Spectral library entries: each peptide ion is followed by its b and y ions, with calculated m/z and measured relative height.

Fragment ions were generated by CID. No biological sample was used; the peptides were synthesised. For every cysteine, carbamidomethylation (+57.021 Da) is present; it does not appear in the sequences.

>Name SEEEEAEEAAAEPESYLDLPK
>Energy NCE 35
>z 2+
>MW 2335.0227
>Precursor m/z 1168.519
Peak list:
357.250   1% <y3>
472.277   2% <y4>
585.361   2% <y5>
675.247   2% <b6>
748.424   2% <y6>
804.289   3% <b7>
835.456   4% <y7>
933.332   7% <b8>
964.499   1% <y8>
1004.369   16% <b9>
1060.481   2% <y19++>
1061.551   100% <y9>
1075.406   26% <b10>
1146.443   34% <b11>
1190.594   49% <y10>
1261.631   39% <y11>
1275.486   46% <b12>
1332.668   26% <y12>
1403.705   13% <y13>
1501.581   1% <b14>
1532.748   6% <y14>
1661.791   3% <y15>
1732.828   2% <y16>
1751.677   1% <b16>
1864.761   2% <b17>
1979.788   2% <b18>
//

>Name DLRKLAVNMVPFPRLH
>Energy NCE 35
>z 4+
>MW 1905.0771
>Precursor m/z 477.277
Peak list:
156.077   6% <y1>
229.118   2% <b2>
256.150   1% <y6+++>
261.661   11% <y4++>
269.161   2% <y2>
313.703   1% <b5++>
335.195   4% <y5++>
349.221   4% <b6++>
380.890   5% <b10+++>
383.722   35% <y6++>
385.219   19% <b3>
398.756   7% <b7++>
403.890   2% <y10+++>
413.241   4% <b11+++>
425.262   4% <y3>
427.569   1% <y11+++>
433.256   12% <y7++>
455.777   35% <b8++>
462.264   11% <b12+++>
465.264   1% <y12+++>
498.776   4% <y8++>
507.962   2% <y13+++>
513.314   28% <b4>
521.297   60% <b9++>
522.315   100% <y4>
546.648   12% <b14+++>
555.797   9% <y9++>
559.996   2% <y14+++>
570.832   89% <b10++>
584.343   32% <b15+++>
605.332   2% <y10++>
619.358   11% <b11++>
626.398   5% <b5>
640.850   2% <y11++>
669.383   7% <y5>
692.892   10% <b12++>
697.436   2% <b6>
766.436   54% <y6>
796.504   5% <b7>
865.504   1% <y7>
//

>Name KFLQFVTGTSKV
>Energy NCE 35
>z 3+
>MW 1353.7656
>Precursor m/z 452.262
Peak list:
246.181   4% <y2>
259.160   2% <b4++>
296.669   24% <y6++>
333.213   12% <y3>
346.203   5% <y7++>
382.229   100% <b6++>
389.255   4% <b3>
419.737   4% <y8++>
432.753   62% <b7++>
434.261   27% <y4>
461.263   1% <b8++>
483.766   2% <y9++>
491.282   33% <y5>
511.787   5% <b9++>
517.313   8% <b4>
555.303   3% <b10++>
592.330   61% <y6>
613.843   1% <y11++>
619.351   83% <b11++>
664.382   37% <b5>
691.398   2% <y7>
763.450   20% <b6>
864.498   2% <b7>
//